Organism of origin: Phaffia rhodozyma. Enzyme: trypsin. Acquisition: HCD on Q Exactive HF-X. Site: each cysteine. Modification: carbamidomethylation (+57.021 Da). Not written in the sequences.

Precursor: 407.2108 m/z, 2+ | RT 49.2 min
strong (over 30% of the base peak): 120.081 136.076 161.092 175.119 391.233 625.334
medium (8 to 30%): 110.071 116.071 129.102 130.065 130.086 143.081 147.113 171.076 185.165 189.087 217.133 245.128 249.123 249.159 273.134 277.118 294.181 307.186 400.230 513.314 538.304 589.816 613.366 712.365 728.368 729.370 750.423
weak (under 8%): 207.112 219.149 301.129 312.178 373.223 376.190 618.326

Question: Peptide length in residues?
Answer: Number of residues: 7.

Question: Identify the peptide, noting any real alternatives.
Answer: TSSFPFK
Certainty: 99%
Runners-up: -

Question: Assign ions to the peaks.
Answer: 147.113 -> y1, 294.181 -> y2, 391.233 -> y3, 538.304 -> y4, 625.334 -> y5, 712.365 -> y6, 189.087 -> b2, 129.102 -> y1-H2O, 130.086 -> y1-NH3, 373.223 -> y3-H2O, 171.076 -> b2-H2O, 161.092 -> a2, 217.133 -> FP-CO internal, 245.128 -> FP internal, 120.081 -> imm(F)